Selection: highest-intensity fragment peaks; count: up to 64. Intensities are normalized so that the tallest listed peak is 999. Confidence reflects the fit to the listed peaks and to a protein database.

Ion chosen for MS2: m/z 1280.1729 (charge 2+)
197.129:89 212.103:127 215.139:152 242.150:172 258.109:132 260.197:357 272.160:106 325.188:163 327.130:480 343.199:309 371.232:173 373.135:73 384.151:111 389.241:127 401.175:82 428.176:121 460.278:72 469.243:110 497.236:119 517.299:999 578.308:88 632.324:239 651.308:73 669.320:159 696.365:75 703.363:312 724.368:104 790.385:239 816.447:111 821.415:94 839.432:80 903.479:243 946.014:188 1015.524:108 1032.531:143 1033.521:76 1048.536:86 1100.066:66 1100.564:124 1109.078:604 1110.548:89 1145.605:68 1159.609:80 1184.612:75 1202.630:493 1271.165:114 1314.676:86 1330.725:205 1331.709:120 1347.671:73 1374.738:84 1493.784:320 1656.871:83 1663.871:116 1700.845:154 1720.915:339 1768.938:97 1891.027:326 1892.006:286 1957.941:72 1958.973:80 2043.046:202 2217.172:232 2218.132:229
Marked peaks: 260.197 y2+, 389.241 y3+, 460.278 y4+, 517.299 y5+, 632.324 y6+, 703.363 y7+, 816.447 y8+, 903.479 y9+, 1032.531 y10+, 1145.605 y11+, 1202.630 y12+, 1330.725 y13+, 1493.784 y14+, 1720.915 y17+, 1891.027 y19+, 946.014 y19++, 1109.078 y22++, 1159.609 y23++, 242.150 b3+, 343.199 b4+, 669.320 b7+, 839.432 b9+, 1656.871 b17+, 2043.046 b21+, 371.232 y3-H2O+, 1184.612 y12-H2O+, 1100.066 y22-H2O++, 1100.564 y22-NH3++, 325.188 b4-H2O+, 651.308 b7-H2O+, 821.415 b9-H2O+, 1048.536 b12-H2O+, 1271.165 precursor-H2O++, 197.129 internal LT-H2O, 212.103 internal PN, 215.139 internal LT, 258.109 internal GAE, 272.160 internal GLT, 327.130 internal PND, 373.135 internal DGAE, 384.151 internal PNDG, 428.176 internal TPND, 497.236 internal PNDGL
Top hit: AGLTPNDGLGGIYKGLESLADGAEIK (confidence 99%)
PTMs: none; Calculated monoisotopic mass: 2558.3228 Da; Share of listed intensity explained: 77%; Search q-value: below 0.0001; Order taken from the database: A1-L3, P5-D7, G8-L9, G10-I12, I25-K26

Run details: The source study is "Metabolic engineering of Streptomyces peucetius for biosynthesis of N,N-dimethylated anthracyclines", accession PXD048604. Sampled organism(s): Streptomyces peucetius subsp. caesius. The proteins had been digested by trypsin. For these measurements the instrument was Q Exactive HF and fragmentation was done by HCD.